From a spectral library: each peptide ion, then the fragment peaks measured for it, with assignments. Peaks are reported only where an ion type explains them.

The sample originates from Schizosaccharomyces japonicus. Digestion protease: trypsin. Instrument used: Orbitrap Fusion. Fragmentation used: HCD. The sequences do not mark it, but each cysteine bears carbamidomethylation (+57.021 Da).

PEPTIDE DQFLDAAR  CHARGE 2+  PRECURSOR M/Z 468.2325
120.080 = 19 (immonium F)
175.119 = 11 (y1)
227.065 = 6 (b2-NH3)
244.092 = 40 (b2)
317.193 = 23 (y3)
432.222 = 43 (y4)
545.305 = 57 (y5)
692.373 = 100 (y6)
803.413 = 11 (y7-NH3)
Estimated probability: 0.99

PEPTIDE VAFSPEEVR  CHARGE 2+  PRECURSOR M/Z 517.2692
120.080 = 19 (immonium F)
143.116 = 15 (a2)
171.111 = 21 (b2)
175.118 = 3 (y1)
207.111 = 6 (internal FS-CO)
235.106 = 9 (internal FS)
274.186 = 8 (y2)
306.143 = 2 (internal AFS)
315.165 = 27 (y5++)
318.178 = 5 (b3)
349.679 = 2 (y6-H2O++)
356.146 = 2 (internal PEE)
358.681 = 5 (y6++)
403.231 = 4 (y3)
405.214 = 5 (b4)
423.207 = 3 (y7-H2O++)
532.270 = 5 (y4)
612.301 = 3 (y5-NH3)
629.324 = 96 (y5)
699.335 = 3 (y6-NH3)
716.356 = 76 (y6)
845.415 = 5 (y7-H2O)
863.425 = 100 (y7)
934.463 = 36 (y8)
Estimated probability: 0.99